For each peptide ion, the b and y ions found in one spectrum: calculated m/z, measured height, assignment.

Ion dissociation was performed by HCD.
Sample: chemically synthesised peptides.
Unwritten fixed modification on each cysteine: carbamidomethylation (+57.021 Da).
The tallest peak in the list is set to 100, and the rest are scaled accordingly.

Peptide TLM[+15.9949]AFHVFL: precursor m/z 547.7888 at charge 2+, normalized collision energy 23
132.102: 10 y1 / 215.139: 42 b2
279.170: 21 y2 / 359.173: 3 b6 2+
362.174: 9 b3 / 378.239: 2 y3
408.707: 18 b7 2+ / 433.212: 4 b4
440.723: 22 y7 2+ / 482.241: 17 b8 2+
497.265: 13 y8 2+ / 515.298: 8 y4
580.280: 2 b5 / 662.366: 8 y5
717.339: 9 b6 / 733.403: 25 y6
816.407: 30 b7 / 880.439: 100 y7
963.476: 13 b8 / 993.523: 2 y8

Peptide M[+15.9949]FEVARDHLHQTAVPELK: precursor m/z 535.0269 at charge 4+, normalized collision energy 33
147.113: 36 y1 / 243.650: 13 y4 2+
260.197: 74 y2 / 295.111: 5 b2
389.239: 5 y3 / 424.154: 4 b3
433.197: 2 b7 2+ / 460.887: 2 b11 3+
486.292: 100 y4 / 494.570: 6 b12 3+
501.727: 1 b8 2+ / 511.785: 10 y9 2+
518.249: 2 b13 3+ / 538.962: 2 y14 3+
558.269: 8 b9 2+ / 571.985: 8 y15 3+
585.361: 12 y5 / 614.999: 17 y16 3+
626.798: 5 b10 2+ / 636.857: 2 y11 2+
656.398: 18 y6 / 664.022: 15 y17 3+
690.828: 4 b11 2+ / 741.351: 6 b12 2+
757.445: 28 y7 / 776.870: 10 b13 2+
826.404: 10 b14 2+ / 885.504: 8 y8
1115.530: 6 b9

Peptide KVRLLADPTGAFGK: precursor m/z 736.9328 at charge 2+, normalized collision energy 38
147.113: 24 y1 / 204.134: 53 y2
351.203: 32 y3 / 384.272: 7 b3
398.756: 11 b7 2+ / 422.240: 6 y4
479.261: 10 y5 / 497.356: 2 b4
497.806: 3 b9 2+ / 526.317: 5 b10 2+
561.835: 4 b11 2+ / 580.309: 2 y6
610.440: 3 b5 / 677.362: 18 y7
681.477: 6 b6 / 792.389: 2 y8
796.504: 100 b7 / 1051.626: 9 b10
1122.663: 8 b11

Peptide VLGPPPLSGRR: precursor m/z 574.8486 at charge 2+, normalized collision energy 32
175.119: 18 y1 / 213.160: 10 b2
270.181: 9 b3 / 343.209: 4 y6 2+
367.234: 2 b4 / 388.242: 2 y3
391.735: 16 y7 2+ / 440.262: 46 y8 2+
464.287: 1 b5 / 468.772: 100 y9 2+
475.274: 3 y4 / 525.314: 31 y10 2+
685.410: 12 y6 / 782.463: 22 y7
879.516: 4 y8 / 936.537: 16 y9
974.578: 6 b10

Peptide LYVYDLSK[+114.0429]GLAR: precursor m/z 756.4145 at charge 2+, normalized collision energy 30
175.119: 7 y1 / 246.156: 10 y2
277.155: 100 b2 / 359.240: 3 y3
376.223: 24 b3 / 416.262: 22 y4
429.761: 4 y7 2+ / 487.275: 4 y8 2+
539.286: 1 b4 / 568.807: 17 y9 2+
618.341: 19 y10 2+ / 654.313: 5 b5
658.399: 15 y5 / 699.872: 9 y11 2+
745.432: 43 y6 / 767.397: 2 b6
858.516: 33 y7 / 973.543: 62 y8
1136.606: 90 y9 / 1235.674: 42 y10
1398.738: 2 y11

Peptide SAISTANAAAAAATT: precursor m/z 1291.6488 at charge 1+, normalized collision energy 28
272.160: 4 b3 / 359.193: 3 b4
434.225: 3 y5 / 460.240: 4 b5
505.262: 3 y6 / 531.277: 15 b6
576.299: 7 y7 / 645.320: 18 b7
647.336: 6 y8 / 716.357: 100 b8
761.379: 7 y9 / 787.394: 76 b9
832.416: 2 y10 / 858.432: 98 b10
929.469: 97 b11 / 1000.506: 88 b12
1020.496: 2 y12 / 1071.543: 44 b13
1133.580: 3 y13 / 1172.591: 18 b14